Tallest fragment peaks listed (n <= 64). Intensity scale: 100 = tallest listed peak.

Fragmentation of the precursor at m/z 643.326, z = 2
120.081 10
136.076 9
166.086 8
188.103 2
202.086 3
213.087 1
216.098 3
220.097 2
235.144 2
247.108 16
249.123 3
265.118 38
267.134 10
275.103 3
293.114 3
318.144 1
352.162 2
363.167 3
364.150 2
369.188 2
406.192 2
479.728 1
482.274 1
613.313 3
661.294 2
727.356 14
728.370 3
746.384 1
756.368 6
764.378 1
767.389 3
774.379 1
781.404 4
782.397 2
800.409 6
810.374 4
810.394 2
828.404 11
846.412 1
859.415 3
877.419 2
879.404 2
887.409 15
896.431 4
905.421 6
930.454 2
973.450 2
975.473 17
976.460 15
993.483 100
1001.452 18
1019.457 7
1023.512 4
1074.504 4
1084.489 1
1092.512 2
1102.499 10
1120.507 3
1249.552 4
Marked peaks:
166.086,y1
267.134,y2
1023.512,y9
249.123,y2-H2O
235.144,a2
120.081,immonium F
136.076,immonium Y
Putative peptide: VYEDLRGSVTF (0.90)
Modified residues: none
Calculated monoisotopic mass: 1284.6350 Da
Intensity explained: 11%
Bond coverage: 3 of 10
Protein match: Polymeric immunoglobulin receptor (PIGR, P01833)
Protein positions: 245-255
Order not shown by the fragments: V1-Y2, E3-V9

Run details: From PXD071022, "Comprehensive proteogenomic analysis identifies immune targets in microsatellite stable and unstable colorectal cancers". Organism of origin: Homo sapiens. Experimental condition: material: primary tumor tissue (sigmoid colon); clinical group: colon adenocarcinoma; extract: HLA class I peptides (W6/32 immunoprecipitation). No protease step here; the peptides were measured undigested. Data were collected on Orbitrap Ascend.